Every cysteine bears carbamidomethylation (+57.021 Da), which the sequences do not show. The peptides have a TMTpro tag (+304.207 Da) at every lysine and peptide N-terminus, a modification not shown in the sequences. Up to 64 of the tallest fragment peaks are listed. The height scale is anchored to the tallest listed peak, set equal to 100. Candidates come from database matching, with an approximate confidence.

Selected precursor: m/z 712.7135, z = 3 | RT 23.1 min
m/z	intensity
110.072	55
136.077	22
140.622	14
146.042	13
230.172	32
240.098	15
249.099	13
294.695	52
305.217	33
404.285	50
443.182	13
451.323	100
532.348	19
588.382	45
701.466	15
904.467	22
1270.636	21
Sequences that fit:
1. VQQEDSGNTGDIHK: probable
Elemental formula: C77[13C]14H148N22[15N]4O32
Theoretical neutral mass: 2135.1104 Da
Explained intensity: 73%
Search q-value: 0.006
Protein match: Protein TASOR (Tasor, Q69ZR9)
Organism: Mus musculus
Neutral mass: 2135.119 Da
Matched peaks:
  110.072 immonium H
  294.695 y2 2+
  305.217 intact tag
  404.285 b1
  451.323 y1
  532.348 b2
  588.382 y2
  701.466 y3
  904.467 b5

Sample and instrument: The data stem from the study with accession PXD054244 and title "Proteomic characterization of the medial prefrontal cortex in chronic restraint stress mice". The origin of the sample is Mus musculus. Sample details: material: medial prefrontal cortex. Digestion protease: trypsin. Instrument: Orbitrap Fusion Lumos.